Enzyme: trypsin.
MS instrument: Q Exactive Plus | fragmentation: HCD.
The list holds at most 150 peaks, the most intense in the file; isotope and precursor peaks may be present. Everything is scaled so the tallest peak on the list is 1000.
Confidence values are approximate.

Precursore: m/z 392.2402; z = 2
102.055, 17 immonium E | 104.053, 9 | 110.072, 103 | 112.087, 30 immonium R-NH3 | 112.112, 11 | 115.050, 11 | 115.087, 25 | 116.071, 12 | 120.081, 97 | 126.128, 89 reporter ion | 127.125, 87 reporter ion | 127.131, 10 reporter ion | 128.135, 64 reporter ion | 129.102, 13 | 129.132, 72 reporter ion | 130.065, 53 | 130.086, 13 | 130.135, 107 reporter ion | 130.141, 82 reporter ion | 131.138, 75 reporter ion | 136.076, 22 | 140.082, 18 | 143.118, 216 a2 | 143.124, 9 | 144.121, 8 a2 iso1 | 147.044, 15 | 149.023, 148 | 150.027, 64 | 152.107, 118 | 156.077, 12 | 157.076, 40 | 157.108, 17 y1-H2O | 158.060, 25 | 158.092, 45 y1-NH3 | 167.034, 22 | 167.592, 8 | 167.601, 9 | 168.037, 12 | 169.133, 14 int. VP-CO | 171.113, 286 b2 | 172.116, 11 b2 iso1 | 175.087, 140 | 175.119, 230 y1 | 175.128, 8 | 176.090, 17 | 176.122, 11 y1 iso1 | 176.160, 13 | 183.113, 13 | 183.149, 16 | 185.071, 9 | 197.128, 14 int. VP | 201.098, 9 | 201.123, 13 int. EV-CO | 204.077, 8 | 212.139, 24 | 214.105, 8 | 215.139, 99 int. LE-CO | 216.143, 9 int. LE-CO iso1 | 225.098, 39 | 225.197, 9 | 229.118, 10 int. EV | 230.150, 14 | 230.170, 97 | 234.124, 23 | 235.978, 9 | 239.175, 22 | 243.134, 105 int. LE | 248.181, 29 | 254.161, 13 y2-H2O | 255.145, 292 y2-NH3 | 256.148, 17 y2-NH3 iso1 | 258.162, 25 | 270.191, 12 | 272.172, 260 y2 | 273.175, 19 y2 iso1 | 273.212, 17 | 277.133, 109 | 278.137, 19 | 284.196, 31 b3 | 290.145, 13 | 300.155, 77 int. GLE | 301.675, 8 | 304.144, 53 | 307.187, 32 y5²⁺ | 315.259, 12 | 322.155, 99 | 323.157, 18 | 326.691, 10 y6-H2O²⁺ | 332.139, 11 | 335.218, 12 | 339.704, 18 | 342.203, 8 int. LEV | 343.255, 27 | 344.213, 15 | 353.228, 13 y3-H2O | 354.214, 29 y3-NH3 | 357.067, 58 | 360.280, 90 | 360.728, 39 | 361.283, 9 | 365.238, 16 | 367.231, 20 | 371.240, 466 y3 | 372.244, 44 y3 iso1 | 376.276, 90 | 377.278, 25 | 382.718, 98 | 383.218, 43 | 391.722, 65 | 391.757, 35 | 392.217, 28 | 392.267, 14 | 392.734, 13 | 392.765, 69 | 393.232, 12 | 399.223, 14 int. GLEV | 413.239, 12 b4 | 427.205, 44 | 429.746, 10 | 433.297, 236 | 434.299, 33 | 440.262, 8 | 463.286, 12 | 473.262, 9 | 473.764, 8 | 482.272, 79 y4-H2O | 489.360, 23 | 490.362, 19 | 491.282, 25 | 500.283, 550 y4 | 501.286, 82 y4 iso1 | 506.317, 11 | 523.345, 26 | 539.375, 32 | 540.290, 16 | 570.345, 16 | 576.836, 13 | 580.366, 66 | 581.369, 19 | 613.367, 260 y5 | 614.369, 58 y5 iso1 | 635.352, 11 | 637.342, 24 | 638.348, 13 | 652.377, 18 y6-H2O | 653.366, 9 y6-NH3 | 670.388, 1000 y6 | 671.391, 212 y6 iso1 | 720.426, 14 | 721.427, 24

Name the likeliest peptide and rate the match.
{"LGLEVPR": "99%"}

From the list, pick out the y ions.
y1, y2, y3, y4, y5 and y6.